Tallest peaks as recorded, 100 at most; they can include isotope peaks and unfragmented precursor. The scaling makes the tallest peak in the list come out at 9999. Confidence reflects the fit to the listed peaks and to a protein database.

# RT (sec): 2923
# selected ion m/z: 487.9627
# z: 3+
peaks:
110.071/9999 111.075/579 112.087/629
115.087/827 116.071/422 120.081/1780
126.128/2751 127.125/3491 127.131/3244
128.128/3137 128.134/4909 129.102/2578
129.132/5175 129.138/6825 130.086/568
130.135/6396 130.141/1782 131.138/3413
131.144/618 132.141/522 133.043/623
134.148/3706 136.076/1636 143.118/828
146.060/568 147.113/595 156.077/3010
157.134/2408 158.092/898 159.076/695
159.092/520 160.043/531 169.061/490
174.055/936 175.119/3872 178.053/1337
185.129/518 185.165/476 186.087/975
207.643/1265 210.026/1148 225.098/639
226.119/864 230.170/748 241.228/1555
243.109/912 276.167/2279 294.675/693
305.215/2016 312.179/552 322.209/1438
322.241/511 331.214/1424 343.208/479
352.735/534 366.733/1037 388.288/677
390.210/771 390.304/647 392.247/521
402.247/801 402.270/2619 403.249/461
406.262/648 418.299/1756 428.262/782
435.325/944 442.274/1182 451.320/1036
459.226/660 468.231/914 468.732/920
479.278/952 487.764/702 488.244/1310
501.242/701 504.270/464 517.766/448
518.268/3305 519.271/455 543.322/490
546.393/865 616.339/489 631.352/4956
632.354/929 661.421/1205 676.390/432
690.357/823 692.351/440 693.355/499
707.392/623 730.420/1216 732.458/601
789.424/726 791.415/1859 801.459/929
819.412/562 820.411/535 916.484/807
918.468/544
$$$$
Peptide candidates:
  LK[TMTpro]DAVIQNTR | 0.99
PTMs: a TMTpro tag on K2; Calculated monoisotopic mass: 1460.8636 Da; Explained intensity: 52%; Backbone bonds with an ion: 8 of 9; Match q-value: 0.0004; Protein match: Long-chain fatty acid transport protein 5 (Slc27a5, Q4LDG0); Location: 162-171; Taxon: Mus musculus; Precursor neutral mass: 1460.866 Da
Peak assignments:
112.087: imm. R-NH3
126.128: tag reporter
127.125: tag reporter
127.131: tag reporter
128.128: tag reporter
128.134: tag reporter
129.132: tag reporter
129.138: tag reporter
130.135: tag reporter
130.141: tag reporter
131.138: tag reporter
131.144: tag reporter
132.141: tag reporter
134.148: tag reporter
158.092: y1-NH3
175.119: y1
276.167: y2
305.215: tag ion
322.209: b3-H2O^2+
331.214: b3^2+
366.733: b4^2+
390.210: y3
501.242: y4-NH3
518.268: y4
519.271: y4 iso1
546.393: b2
631.352: y5
632.354: y5 iso1
661.421: b3
730.420: y6
732.458: b4
801.459: y7
916.484: y8

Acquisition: The study's record names Acyrthosiphon pisum and Mus musculus. Sample conditions: material: tissue membrane protein fraction (pooled TMT mix of six tissues); tmt channels: kidney, heart, brain, liver, brown adipose tissue, white adipose tissue (2 replicates each), tissue mixture; extract: SDC-ACE enriched de-palmitoylated peptides; method: TMTpro labelling, high pH RP fractionation, Orbitrap Exploris 480, HCD; fraction: high pH fraction 05. Protease used: trypsin. Acquired with HCD fragmentation.